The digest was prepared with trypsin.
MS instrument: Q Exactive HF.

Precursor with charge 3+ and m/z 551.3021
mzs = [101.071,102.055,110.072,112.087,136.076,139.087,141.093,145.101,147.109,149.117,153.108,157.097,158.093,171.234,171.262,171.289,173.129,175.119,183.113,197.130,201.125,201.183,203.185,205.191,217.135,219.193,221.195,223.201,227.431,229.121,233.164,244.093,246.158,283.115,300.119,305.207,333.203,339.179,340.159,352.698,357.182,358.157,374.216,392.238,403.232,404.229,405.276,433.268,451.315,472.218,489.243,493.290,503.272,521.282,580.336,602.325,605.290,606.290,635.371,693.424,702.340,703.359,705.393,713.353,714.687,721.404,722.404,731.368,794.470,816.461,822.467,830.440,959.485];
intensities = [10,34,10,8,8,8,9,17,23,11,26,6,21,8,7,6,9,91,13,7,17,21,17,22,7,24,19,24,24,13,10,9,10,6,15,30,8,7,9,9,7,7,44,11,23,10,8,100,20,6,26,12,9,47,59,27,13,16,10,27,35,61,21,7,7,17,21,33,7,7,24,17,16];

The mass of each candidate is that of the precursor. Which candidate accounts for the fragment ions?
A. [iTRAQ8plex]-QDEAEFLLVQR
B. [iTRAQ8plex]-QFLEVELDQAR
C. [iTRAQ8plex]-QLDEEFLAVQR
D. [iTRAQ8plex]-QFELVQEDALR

Best fit: B

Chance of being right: 99%
Ions assigned:
y1: 175.119
y2: 246.158
y3: 374.216
y4: 489.243
y5: 602.325
y6: 731.368
y7: 830.440
y8: 959.485
b1: 433.268
b2: 580.336
b3: 693.424
b4: 822.467
y1-NH3: 158.093
y4-NH3: 472.218
y6-H2O: 713.353
a1: 405.276
a4: 794.470
immonium Q: 101.071
immonium E: 102.055
immonium R-NH3: 112.087
Likely also present: [iTRAQ8plex]-SEISLLPSDIDR [z=3] - y3 403.232, y5 605.290, y6 702.340, b4 721.404